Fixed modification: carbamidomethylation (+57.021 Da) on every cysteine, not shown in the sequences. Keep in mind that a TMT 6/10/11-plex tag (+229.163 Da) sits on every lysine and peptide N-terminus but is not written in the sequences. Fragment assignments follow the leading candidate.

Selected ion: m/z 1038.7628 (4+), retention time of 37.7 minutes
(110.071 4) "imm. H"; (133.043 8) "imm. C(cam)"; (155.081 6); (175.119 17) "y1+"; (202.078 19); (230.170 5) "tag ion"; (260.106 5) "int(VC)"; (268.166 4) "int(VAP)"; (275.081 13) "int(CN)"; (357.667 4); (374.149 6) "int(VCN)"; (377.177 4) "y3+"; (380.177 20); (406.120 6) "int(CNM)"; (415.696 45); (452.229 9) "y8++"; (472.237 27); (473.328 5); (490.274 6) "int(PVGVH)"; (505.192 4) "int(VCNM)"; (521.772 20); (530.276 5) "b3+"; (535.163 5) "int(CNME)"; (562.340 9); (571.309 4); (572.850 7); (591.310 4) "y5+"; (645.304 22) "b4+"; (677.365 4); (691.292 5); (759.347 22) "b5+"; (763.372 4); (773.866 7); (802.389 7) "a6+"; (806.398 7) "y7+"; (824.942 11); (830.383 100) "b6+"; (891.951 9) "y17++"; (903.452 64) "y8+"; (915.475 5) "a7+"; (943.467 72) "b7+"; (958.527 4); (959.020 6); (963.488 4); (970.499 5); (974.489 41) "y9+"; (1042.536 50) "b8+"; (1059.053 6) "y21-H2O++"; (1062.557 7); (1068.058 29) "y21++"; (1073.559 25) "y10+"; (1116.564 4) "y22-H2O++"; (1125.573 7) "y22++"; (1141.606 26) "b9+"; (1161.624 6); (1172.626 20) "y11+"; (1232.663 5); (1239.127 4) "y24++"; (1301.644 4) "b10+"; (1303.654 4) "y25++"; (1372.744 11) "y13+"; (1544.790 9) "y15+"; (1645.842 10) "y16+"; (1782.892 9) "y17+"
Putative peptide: DANDNAIVVCNMENIDPVGVHTGDSIVVAPSQTLSDR
Confidence in the match: 99%
Modifications: only the fixed ones; Formula: C170[13C]4H284N49[15N]O63S2; Monoisotopic mass: 4151.0102 Da; Intensity explained: 74%; Bond coverage: 24 of 36; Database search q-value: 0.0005; Order taken from the database: D1-N3, N11-M12, N14-I15, P17-V20, G23-D24, S25-I26, S31-Q32, T33-L34, S35-D36

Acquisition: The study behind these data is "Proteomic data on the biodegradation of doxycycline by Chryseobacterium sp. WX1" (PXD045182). The biological source of the sample is Chryseobacterium sp. P567. Experimental condition: strain: WX1; material: cells; time: 24 h; medium: doxycycline degradation medium. Digestion: trypsin. Fragmentation was carried out by HCD, with Orbitrap Exploris 480 as the instrument.